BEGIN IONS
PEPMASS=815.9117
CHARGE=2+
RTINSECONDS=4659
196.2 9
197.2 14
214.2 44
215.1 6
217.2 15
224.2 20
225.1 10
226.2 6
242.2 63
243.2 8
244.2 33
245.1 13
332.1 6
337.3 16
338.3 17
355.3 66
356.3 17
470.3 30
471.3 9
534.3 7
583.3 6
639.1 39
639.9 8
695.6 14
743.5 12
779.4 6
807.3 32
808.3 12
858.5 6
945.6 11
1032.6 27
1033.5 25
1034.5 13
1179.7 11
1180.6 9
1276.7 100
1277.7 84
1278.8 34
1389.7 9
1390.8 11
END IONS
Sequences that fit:
- QLLPFSSDC[Carbamidomethyl]LPEPK	99%
Modifications: carbamidomethylation on C9; Elemental formula: C73H115N17O23S; Theoretical neutral mass: 1629.8072 Da; Precursor mass error: +1.0 ppm; Cleavages seen: 10 of 13; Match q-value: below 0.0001; From protein: Transmembrane protein (TGME49_311230, A0A125YPQ0); Residues whose order the peaks leave open: Q1-L2, P11-E12, P13-K14
Ion assignments:
ion	m/z
y2	244.2
y4	470.3
y5	583.3
y6	743.5
y7	858.5
y8	945.6
y9	1032.6
y10	1179.7
y11	1276.7
y11++	639.1
y12	1389.7
y12++	695.6
b2	242.2
b3	355.3
b2-H2O	224.2
b3-H2O	337.3
b3-NH3	338.3
a2	214.2
precursor-H2O++	807.3
y4 M+1	471.3
y10 M+1	1180.6
y11 M+1	1277.7

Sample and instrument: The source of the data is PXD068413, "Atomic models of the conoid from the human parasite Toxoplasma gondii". Taxonomy: Toxoplasma gondii. Cryo-EM structures of the Toxoplasma gondii conoid complexes were determined and conoid proteins identified. Proteomics of isolated conoid preparations (gel-separated, pooled sections) supported protein identification; a single run is deposited. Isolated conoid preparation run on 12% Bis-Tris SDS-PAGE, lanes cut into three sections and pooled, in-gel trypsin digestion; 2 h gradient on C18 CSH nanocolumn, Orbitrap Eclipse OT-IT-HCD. The proteins were cleaved with trypsin. The instrument in this experiment was Orbitrap Eclipse. The fragment scans are low resolution (about ±0.5 m/z).